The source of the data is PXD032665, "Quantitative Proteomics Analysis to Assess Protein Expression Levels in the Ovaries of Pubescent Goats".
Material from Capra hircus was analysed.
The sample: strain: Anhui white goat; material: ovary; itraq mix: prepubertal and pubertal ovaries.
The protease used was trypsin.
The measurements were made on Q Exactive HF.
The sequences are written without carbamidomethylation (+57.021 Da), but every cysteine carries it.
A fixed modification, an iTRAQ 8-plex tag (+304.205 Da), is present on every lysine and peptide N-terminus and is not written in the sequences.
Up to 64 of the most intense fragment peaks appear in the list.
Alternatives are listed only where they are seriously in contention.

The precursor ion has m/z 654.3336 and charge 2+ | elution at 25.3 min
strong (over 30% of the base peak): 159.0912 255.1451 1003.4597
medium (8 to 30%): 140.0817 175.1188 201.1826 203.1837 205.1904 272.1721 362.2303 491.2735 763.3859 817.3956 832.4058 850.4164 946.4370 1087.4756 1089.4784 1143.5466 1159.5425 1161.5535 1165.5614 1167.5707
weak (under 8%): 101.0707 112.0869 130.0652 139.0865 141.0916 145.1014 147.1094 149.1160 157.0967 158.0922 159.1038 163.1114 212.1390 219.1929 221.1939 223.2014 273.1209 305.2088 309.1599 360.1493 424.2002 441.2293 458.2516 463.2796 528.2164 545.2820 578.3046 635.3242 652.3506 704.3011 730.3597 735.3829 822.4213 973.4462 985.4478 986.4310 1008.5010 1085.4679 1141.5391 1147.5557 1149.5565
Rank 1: GESGQSWPR 99%
Modifications: only the fixed ones; Chemical formula: C49[13C]7H86N17[15N]O18; Calculated mass: 1306.6573 Da; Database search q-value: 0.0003; Measured neutral mass: 1306.653 Da; Order not shown by the fragments: none
Peak identities:
255.1451	y2-NH3
159.0912	Imm-W
817.3956	y7
272.1721	y2
850.4164	b6
763.3859	b5
362.2303	b1
175.1188	y1
491.2735	b2
832.4058	b6-H2O
946.4370	y8
112.0869	Imm-R-NH3
730.3597	y6
545.2820	y4
635.3242	b4
458.2516	y3
822.4213	a6
441.2293	y3-NH3
158.0922	y1-NH3
463.2796	a2
273.1209	internal SGQ
578.3046	b3
101.0707	Imm-Q
305.2088	intact tag
360.1493	internal SGQS